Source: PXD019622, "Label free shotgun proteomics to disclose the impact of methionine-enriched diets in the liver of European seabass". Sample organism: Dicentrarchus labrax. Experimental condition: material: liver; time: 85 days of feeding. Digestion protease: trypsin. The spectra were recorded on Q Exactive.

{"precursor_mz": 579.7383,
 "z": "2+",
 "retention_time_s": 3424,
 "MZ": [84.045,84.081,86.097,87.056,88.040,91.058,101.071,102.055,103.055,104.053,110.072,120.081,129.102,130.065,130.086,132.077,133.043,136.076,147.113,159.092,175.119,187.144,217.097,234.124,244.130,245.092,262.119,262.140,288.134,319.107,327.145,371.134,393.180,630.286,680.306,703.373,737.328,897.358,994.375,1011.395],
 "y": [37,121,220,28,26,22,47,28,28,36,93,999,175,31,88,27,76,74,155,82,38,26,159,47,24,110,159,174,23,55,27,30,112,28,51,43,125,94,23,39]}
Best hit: FNC(+57.02)GTWMDK
Assignment confidence: firm, 99%
Next best: none
Calculated mass: 1157.4634 Da; Error: -1.2 ppm; Intensity explained: 75%; Cleavages seen: 7 of 8; Neutral mass: 1157.462 Da; Order not shown by the fragments: T5-W6
Ion assignments:
84.081 imm(K-NH3)
87.056 imm(N)
88.040 imm(D)
104.053 imm(M)
120.081 imm(F)
129.102 y1-H2O
130.086 y1-NH3
133.043 imm(C(cam))
147.113 y1
159.092 imm(W)
234.124 a2
244.130 y2-H2O
245.092 b2-NH3
262.119 b2
262.140 y2
288.134 TW internal
319.107 C(+57.02)GT internal
393.180 y3
680.306 y5
737.328 y6
897.358 y7
994.375 y8-NH3
1011.395 y8